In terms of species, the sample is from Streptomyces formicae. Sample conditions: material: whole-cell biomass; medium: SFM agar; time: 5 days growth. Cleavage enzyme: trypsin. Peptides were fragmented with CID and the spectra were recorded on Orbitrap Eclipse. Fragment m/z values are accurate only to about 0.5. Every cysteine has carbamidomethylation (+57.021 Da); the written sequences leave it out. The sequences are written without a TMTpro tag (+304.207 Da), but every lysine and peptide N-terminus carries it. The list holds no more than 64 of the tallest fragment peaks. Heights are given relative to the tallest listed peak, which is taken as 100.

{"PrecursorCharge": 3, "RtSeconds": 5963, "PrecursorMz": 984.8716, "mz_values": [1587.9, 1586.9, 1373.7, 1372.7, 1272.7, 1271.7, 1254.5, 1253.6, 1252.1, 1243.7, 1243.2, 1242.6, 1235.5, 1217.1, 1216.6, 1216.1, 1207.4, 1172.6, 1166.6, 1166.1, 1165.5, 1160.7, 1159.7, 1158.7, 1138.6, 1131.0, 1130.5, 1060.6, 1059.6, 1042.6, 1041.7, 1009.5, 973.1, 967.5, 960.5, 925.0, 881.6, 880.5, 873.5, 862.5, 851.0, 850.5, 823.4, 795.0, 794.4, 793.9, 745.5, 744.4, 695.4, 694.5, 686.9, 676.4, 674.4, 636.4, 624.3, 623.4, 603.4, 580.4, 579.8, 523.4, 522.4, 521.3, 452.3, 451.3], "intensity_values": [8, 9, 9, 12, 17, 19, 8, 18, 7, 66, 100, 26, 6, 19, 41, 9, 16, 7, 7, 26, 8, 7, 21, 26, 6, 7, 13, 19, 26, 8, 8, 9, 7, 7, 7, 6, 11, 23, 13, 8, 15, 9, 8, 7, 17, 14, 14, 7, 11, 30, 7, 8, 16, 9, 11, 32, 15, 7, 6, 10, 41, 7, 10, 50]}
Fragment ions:
- y1 +K, 451.3
- y2 +A, 522.4
- y3 +T, 623.4
- y4 +A, 694.5
- y5 +E, 823.4
- y6 +G, 880.5
- y7 +E, 1009.5
- y8 +E, 1138.6
- y9 +D, 1253.6
- b3 +QAV, 603.4
- b4 +A, 674.4
- b5 +A, 745.5
- b7 +GA, 873.5
- b8 +S, 960.5
- b9 +V, 1059.6
- b10 +V, 1158.7
- b11 +L, 1271.7
- b11^2, 636.4
- b12 +T, 1372.7
- b12^2, 686.9
- b13^2 +D, 744.4
- b14 +V, 1586.9
- b14^2, 794.4
- b15^2 +L, 851.0
- b21^2, 1165.5
- b22^2 +T, 1216.6
- y4-H2O, 676.4
- y6-H2O, 862.5
- y9-H2O, 1235.5
- y20-H2O^2, 1131.0
- b9-H2O, 1041.7
- b23-H2O^2, 1242.6
- y1 isotope, 452.3
- y2 isotope, 523.4
- y3 isotope, 624.3
- y4 isotope, 695.4
- y6 isotope, 881.6
- b9 isotope, 1060.6
- b10 isotope, 1159.7
- y9 isotope, 1254.5
- b11 isotope, 1272.7
- b12 isotope, 1373.7
- b14 isotope, 1587.9
Ranked matches:
- QAVAAGASVVLTDVLDEEGEATAK (prob. 99%)
Modifications: only the fixed ones
Molecular formula: C115[13C]14H216N28[15N]4O45
Calculated mass: 2951.5948 Da
Explained intensity: 66%
Cleavages seen: 20 of 23
Organism: Streptomyces formicae